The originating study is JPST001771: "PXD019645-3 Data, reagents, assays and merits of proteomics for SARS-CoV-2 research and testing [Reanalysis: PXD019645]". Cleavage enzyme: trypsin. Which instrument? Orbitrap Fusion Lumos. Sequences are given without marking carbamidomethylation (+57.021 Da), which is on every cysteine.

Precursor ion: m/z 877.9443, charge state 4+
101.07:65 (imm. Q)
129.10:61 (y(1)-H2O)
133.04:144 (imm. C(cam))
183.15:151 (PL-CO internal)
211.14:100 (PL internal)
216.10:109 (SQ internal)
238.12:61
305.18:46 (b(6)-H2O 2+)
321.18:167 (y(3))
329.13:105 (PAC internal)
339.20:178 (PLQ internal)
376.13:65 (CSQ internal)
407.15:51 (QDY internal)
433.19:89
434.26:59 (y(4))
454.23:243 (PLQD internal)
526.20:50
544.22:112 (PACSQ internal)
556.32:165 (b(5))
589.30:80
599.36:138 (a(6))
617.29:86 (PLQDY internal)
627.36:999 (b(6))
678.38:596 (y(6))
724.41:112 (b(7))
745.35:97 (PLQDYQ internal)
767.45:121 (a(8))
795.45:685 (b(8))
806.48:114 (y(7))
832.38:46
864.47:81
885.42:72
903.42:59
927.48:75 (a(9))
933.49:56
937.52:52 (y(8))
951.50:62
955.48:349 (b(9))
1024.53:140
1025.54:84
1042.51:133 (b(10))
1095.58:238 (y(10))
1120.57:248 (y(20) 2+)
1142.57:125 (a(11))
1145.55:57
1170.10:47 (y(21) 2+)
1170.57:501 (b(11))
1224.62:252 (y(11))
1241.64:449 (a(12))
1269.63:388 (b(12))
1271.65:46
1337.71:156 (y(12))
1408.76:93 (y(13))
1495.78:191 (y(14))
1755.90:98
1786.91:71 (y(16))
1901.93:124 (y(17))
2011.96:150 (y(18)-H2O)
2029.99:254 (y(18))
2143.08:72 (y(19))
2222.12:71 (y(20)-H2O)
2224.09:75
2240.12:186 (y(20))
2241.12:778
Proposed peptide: RGQLTAPACSQVPLQDYQSALEASMKPFISSK (confidence 99%)
Mods: only the fixed ones
Elemental formula: C152H246N42O49S2
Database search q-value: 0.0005
Stretches of unproven order: R1-T5, Y17-Q18, A23-S24, P27-F28, S30-K32